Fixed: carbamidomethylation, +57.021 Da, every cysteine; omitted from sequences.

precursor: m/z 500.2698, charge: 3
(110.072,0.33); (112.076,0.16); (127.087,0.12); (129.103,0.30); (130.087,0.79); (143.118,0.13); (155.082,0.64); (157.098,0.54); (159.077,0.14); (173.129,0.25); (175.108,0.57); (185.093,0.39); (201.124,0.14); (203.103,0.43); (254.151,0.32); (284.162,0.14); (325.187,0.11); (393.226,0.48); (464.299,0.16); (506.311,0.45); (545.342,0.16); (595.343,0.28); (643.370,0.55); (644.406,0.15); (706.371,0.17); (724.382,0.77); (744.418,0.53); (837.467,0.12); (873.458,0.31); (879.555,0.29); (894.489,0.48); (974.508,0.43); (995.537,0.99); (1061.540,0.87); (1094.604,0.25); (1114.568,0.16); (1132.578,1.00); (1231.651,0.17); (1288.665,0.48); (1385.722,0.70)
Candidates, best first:
#1 IPGVASTETHIAFR (99%)
Elemental formula: C67H107N19O20
Precursor error: -4.3 ppm
Bond coverage: 11 of 13
Precursor neutral mass: 1497.788 Da
Identified fragments: 110.072 [H immonium], 127.087 [int(PG-CO)], 129.103 [int(GV-CO)], 155.082 [int(PG)], 157.098 [int(GV)], 159.077 [int(AS)], 254.151 [int(PGV)], 325.187 [int(PGVA)], 393.226 [y3], 506.311 [y4], 643.370 [y5], 744.418 [y6], 873.458 [y7], 974.508 [y8], 1061.540 [y9], 1114.568 [y10-H2O], 1132.578 [y10], 1231.651 [y11], 1288.665 [y12], 1385.722 [y13]

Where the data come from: Taxonomy: Streptomyces rimosus subsp. rimosus. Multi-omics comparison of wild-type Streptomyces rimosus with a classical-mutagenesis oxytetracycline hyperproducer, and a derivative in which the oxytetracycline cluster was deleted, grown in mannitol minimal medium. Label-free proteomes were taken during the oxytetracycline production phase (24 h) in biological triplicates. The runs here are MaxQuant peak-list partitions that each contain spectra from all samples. Digest: trypsin. The peptides were measured on Q Exactive HF. Fragment m/z values are singly charged equivalents where a charge could be assigned, and as recorded otherwise.